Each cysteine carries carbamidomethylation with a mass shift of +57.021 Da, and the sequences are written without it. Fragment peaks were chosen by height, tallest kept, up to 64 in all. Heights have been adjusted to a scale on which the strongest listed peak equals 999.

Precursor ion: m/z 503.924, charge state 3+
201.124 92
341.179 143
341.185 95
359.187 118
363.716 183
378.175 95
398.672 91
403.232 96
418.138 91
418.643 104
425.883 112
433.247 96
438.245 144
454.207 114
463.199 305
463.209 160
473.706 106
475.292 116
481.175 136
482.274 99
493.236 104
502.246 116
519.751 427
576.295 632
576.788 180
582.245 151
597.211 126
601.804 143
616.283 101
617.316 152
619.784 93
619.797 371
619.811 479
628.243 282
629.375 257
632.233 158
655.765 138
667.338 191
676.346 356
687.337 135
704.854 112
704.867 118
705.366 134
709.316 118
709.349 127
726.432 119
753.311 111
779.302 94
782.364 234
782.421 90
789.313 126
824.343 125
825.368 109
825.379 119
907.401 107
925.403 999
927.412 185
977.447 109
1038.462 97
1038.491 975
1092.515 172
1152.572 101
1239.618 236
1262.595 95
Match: TGISILTDHDYFK
Reliability: 99%
Share of listed intensity explained: 43% | Bonds covered: 8 of 12 | Protein match: THUMP domain-containing protein (NEF87_002427, A0ABY6HRJ9) | Position in protein: 159-171 | Order not fixed by the main ion series: H9-K13
Annotated peaks:
ion	m/z
y5	709.32
y6	824.34
y7	925.40
y7^2	463.21
y8	1038.49
y8^2	519.75
y9^2	576.30
y10^2	619.81
y11^2	676.35
y12^2	704.85
b4	359.19
y7-H2O	907.40
y7-H2O^2	454.21
y11-H2O^2	667.34
b4-H2O	341.18
int(IS)	201.12

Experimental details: The sample is from Candidatus Lokiarchaeum ossiferum. Sample details: material: formaldehyde-crosslinked cell lysate; treatment: IgG beads (control); extract: immunoprecipitation, on-bead digest. Cleaved with trypsin. Recorded on timsTOF HT.